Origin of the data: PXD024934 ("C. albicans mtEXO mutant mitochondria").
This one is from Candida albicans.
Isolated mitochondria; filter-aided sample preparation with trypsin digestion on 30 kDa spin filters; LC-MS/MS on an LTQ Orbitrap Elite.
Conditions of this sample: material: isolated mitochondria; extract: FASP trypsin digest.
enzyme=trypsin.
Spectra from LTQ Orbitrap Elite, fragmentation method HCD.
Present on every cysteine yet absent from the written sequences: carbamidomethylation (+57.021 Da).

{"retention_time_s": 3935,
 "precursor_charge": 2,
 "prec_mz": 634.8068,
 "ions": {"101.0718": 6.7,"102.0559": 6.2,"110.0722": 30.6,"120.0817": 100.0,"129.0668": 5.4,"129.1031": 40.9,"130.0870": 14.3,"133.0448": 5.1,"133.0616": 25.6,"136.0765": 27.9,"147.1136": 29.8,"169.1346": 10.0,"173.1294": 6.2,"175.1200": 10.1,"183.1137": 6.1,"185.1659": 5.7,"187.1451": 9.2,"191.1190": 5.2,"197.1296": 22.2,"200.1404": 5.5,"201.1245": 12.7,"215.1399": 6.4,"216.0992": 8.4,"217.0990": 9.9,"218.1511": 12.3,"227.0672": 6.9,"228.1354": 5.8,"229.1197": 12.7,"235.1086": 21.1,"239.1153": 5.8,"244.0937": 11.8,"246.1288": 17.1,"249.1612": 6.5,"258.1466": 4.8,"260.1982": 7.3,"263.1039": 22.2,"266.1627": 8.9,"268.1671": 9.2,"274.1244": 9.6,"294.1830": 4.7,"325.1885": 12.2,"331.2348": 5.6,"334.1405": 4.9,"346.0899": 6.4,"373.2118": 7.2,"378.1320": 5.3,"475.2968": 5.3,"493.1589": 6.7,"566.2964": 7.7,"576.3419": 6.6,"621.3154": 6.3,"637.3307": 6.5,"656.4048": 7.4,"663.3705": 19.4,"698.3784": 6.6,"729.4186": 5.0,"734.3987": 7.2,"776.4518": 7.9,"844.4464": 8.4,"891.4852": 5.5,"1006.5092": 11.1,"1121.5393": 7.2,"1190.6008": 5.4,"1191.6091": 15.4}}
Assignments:
120.08	immonium F
129.10	y1-H2O
147.11	y1
263.10	b2
235.11	a2
663.37	y7
130.09	y1-NH3
201.12	y2-NH3
218.15	y2
1006.51	y10
776.45	y8
1121.54	y11
493.16	b4
576.34	y6
346.09	int. DDD
331.23	y3
200.14	y2-H2O
891.49	y9
378.13	b3
258.15	int. GSI
Proposed peptide: FDDDLSTGSIAK - firm, 99%
PTMs: none | Formula: C54H85N13O22 | Theoretical neutral mass: 1267.5932 Da | Backbone bonds with an ion: 9 of 11 | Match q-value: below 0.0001 | Protein: Aminopeptidase 2 (APE2, Q59KZ1) | Location: 147-158 | Protein's organism: Candida albicans | Neutral mass: 1267.599 Da | Order taken from the database: T7-S9